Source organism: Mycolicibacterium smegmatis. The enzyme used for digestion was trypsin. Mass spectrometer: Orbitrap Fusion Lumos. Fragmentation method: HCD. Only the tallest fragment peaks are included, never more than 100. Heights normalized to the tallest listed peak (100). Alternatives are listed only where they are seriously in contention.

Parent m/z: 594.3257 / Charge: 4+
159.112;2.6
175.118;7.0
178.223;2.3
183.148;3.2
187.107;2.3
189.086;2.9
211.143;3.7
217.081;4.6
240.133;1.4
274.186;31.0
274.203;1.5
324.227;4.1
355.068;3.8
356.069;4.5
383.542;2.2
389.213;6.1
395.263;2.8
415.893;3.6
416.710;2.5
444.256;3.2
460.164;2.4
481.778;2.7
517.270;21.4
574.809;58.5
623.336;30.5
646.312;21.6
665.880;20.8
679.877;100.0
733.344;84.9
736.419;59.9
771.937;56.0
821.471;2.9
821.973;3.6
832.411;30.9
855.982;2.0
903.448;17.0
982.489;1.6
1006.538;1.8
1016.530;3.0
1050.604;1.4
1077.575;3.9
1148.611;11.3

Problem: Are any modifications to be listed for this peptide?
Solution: None to report.

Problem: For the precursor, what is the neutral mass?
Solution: Taking the proton mass 1.00728 off the m/z and then multiplying by 4 gives 2373.274 Da.

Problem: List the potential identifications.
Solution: ADKGDRLHLAAPILAVSEQDVR [secure, 99%]

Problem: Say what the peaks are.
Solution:
159.112 → int. VS-CO
175.118 → y1
183.148 → int. PI-CO
187.107 → int. VS
189.086 → int. SE-CO
211.143 → int. PI
217.081 → int. SE
240.133 → int. AAP
274.186 → y2
324.227 → int. PIL
383.542 → b11+++
389.213 → y3
395.263 → int. APIL
415.893 → b12+++
416.710 → y7++
460.164 → int. SEQD
517.270 → y4
574.809 → b11++
623.336 → b12++
646.312 → y5
679.877 → b13++
733.344 → y6
736.419 → b14++
771.937 → b15++
821.471 → b16++
821.973 → b16++ iso1
832.411 → y7
855.982 → b17-H2O++
903.448 → y8
1006.538 → b9
1016.530 → y9
1077.575 → b10
1148.611 → b11